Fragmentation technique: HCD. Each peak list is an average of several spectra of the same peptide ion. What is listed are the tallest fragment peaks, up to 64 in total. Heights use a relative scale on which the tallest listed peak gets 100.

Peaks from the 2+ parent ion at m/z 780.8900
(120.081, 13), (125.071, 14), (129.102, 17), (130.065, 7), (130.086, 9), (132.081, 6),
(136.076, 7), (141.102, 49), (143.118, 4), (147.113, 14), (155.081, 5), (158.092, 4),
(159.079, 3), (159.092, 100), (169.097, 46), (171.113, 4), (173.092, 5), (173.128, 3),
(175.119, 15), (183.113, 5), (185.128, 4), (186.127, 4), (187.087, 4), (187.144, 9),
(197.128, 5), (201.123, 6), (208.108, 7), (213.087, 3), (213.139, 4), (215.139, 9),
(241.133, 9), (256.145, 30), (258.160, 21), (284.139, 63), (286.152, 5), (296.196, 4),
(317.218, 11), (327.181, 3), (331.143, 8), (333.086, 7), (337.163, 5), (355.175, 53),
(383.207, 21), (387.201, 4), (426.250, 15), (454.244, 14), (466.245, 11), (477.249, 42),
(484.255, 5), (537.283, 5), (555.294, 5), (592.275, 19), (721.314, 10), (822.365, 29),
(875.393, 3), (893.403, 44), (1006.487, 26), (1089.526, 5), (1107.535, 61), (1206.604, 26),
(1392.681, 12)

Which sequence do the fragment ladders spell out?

Converting the precursor at m/z 780.8900 (2+) to neutral mass gives 1559.765 Da.

Series: y; read from: C-terminus; start: water plus a proton (19.018):
y1 147.113: +128.095 = K
y3 317.218: +170.105 = possibly A + V, or G + L/I
y 477.249: +160.031 = possibly C + G
y 592.275: +115.026 = D
y 721.314: +129.039 = E
y 822.365: +101.051 = T
y 893.403: +71.038 = A
y 1006.487: +113.084 = L/I
y 1107.535: +101.048 = T
y 1206.604: +99.069 = V
y 1392.681: +186.077 = W
Whole peptide (MH+) minus the last y ion: 168.09 = possibly A + P

b series, N-terminal residue first, counted from a proton (1.007):
b2 169.097: +168.090 = possibly A + P
b3 355.175: +186.078 = W
b4 454.244: +99.069 = V
b5 555.294: +101.050 = T

Sequence with mass gaps: (168.090 Da)WVTLATED(160.031 Da)(170.105 Da)K. Leu and Ile weigh the same, so both are written L.

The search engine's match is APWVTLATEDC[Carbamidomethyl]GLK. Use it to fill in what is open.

168.090: AP, 168.090 by calculation
160.031: C[Carbamidomethyl], 160.031 by calculation
170.105: GL, 170.106 by calculation
The peptide's calculated mass is 1559.765 Da.

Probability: 0.99
Fragment matches:
129.102 y(1)-18
130.086 y(1)-17
141.102 a(2)
143.118 int. GL-28
147.113 y(1)
155.081 int. AT-18
159.092 imm(W)
169.097 b(2)
171.113 int. GL
173.092 int. AT
173.128 int. VT-28
183.113 int. VT-18
185.128 int. LA
187.144 int. TL-28
197.128 int. TL-18
201.123 int. VT
215.139 int. TL
256.145 int. PW-28
258.160 int. WV-28
284.139 int. PW
286.152 int. WV
317.218 y(3)
327.181 a(3)
331.143 int. C[Carbamidomethyl]GL
333.086 int. DC[Carbamidomethyl]G
337.163 b(3)-18
355.175 b(3)
383.207 int. PWV
387.201 int. WVT
426.250 a(4)
454.244 b(4)
477.249 y(4)
484.255 int. PWVT
537.283 b(5)-18
555.294 b(5)
592.275 y(5)
721.314 y(6)
822.365 y(7)
875.393 y(8)-18
893.403 y(8)
1006.487 y(9)
1089.526 y(10)-18
1107.535 y(10)
1206.604 y(11)
1392.681 y(12)